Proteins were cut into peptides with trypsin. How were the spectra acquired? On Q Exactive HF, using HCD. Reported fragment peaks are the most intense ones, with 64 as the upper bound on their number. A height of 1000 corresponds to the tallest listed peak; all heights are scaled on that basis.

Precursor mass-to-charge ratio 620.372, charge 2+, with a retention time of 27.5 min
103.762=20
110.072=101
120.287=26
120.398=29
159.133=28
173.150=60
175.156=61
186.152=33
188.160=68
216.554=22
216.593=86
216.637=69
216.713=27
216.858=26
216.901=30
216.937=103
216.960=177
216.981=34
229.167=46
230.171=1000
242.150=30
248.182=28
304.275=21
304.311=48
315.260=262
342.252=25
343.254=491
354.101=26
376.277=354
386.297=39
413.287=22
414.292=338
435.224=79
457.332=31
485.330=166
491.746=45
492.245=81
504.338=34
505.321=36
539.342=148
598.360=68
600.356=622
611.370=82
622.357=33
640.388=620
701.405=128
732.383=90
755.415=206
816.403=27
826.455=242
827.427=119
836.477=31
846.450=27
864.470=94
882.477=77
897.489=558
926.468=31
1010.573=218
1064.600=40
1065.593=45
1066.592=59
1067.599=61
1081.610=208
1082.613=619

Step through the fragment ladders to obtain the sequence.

Precursor at m/z 620.372 and 2+, hence neutral mass 1238.729 Da.

y series | from C-terminus | start H2O + H+ (19.018):
y1 376.277: +357.259 = K(+229.16)
y2 539.342: +163.065 = Y
y3 640.388: +101.046 = T
y4 755.415: +115.027 = D
y5 826.455: +71.040 = A
y6 897.489: +71.034 = A
Last y ion to whole peptide (MH+): 342.25 = L/I with the terminal +229.16

b series from the N-terminal end, starting value H+ (1.007):
b1 343.254: +342.247 = L/I with the terminal +229.16
b2 414.292: +71.038 = A
b3 485.330: +71.038 = A
b4 600.356: +115.026 = D
b5 701.405: +101.049 = T
b6 864.470: +163.065 = Y
From: last b ion; to: whole peptide (MH+ - H2O); difference: 357.26 = K(+229.16)

The peptide matched here is [TMT6plex]-LAADTYK[TMT6plex]; its mass is calculated as 1238.728 Da. The ladders do not distinguish L from I.

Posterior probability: 0.99
Peak assignments: whole tag (230.171), a1 (315.260), b1 (343.254), y1 (376.277), a2 (386.297), b2 (414.292), a3 (457.332), b3 (485.330), y2 (539.342), b4 (600.356), prec-H2O(2+) (611.370), y3 (640.388), b5 (701.405), y4 (755.415), y5 (826.455), a6 (836.477), b6-H2O (846.450), b6 (864.470), y6 (897.489)